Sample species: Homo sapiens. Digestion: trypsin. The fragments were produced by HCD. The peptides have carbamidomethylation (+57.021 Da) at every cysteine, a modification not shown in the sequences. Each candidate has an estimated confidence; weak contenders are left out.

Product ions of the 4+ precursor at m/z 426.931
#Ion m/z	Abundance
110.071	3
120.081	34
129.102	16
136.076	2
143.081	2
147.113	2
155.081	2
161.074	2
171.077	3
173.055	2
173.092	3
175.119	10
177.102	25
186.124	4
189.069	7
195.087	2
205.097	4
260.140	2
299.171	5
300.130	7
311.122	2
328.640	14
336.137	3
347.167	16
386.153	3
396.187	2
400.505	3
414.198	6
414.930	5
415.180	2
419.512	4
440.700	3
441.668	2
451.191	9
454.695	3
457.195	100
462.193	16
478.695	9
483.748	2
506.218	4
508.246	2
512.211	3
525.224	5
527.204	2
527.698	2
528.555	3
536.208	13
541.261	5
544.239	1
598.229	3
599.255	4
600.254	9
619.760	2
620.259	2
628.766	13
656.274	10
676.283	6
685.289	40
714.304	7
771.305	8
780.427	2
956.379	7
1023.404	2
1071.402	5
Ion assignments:
mz,ion
457.195,y13³⁺
685.289,y13²⁺
120.081,F immonium
177.102,GF-CO internal
462.193,y4
347.167,y3
328.640,y6²⁺
536.208,y10²⁺
628.766,y12²⁺
656.274,y6
175.119,y1
478.695,y9²⁺
600.254,y11²⁺
771.305,y7
956.379,y9
189.069,b2
300.130,y5²⁺
676.283,y13-H2O²⁺
414.198,P(+15.99)GKD internal
299.171,P(+15.99)GK internal
525.224,b10²⁺
1071.402,y10
599.255,y5
506.218,y14³⁺
205.097,GF internal
186.124,GK internal
419.512,y12³⁺
110.071,H immonium
400.505,y11³⁺
171.077,P(+15.99)G internal
336.137,b3
386.153,y7²⁺
143.081,P(+15.99)G-CO internal
415.180,b12³⁺
441.668,y8-NH3²⁺
161.074,a2
527.204,y10-H2O²⁺
620.259,y12-NH3²⁺
619.760,y12-H2O²⁺
527.698,y10-NH3²⁺
195.087,GH internal
173.055,DG internal
Rank 1: MGFP(+15.99)GKDGQDGHDGDR
Assignment confidence: 0.80
Also possible: M(+15.99)GFPGKDGQDGHDGDR (confidence 0.20)
Positional isomers that this scan does not fully resolve.
Species: Homo sapiens